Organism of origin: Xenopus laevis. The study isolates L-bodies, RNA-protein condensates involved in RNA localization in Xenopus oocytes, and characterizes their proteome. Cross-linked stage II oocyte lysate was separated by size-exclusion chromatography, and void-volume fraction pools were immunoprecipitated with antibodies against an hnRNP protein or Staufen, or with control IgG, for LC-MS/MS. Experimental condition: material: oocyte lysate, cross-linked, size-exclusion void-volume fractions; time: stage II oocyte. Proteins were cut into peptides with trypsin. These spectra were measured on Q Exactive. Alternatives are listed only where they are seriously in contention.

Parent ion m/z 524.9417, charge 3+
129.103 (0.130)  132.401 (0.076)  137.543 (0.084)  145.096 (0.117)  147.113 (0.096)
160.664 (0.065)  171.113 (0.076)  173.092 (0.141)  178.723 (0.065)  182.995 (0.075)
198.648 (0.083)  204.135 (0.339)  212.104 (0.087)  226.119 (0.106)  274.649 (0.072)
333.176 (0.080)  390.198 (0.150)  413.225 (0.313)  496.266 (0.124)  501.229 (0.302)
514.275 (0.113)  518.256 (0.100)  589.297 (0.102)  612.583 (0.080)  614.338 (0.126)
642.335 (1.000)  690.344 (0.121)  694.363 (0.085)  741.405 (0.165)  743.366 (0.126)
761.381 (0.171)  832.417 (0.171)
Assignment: RQGATQVAATAQGEGK
Match probability: 0.99
Other contenders: none close
Mods: none
Mass error: +1.1 ppm
Explained intensity: 82%
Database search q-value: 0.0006
Measured neutral mass: 1571.803 Da
Residues whose order the peaks leave open: R1-A4
Peak assignments: 129.10: y(1)-H2O, 145.10: AT-CO internal, 147.11: y(1), 171.11: VA internal, 173.09: AT internal, 204.14: y(2), 333.18: y(3), 390.20: y(4), 413.23: b(4), 496.27: b(5)-H2O, 501.23: y(5)-NH3, 514.28: b(5), 518.26: y(5), 589.30: y(6), 614.34: a(6), 642.34: b(6), 690.34: y(7), 741.41: b(7), 743.37: y(8)-H2O, 761.38: y(8), 832.42: y(9)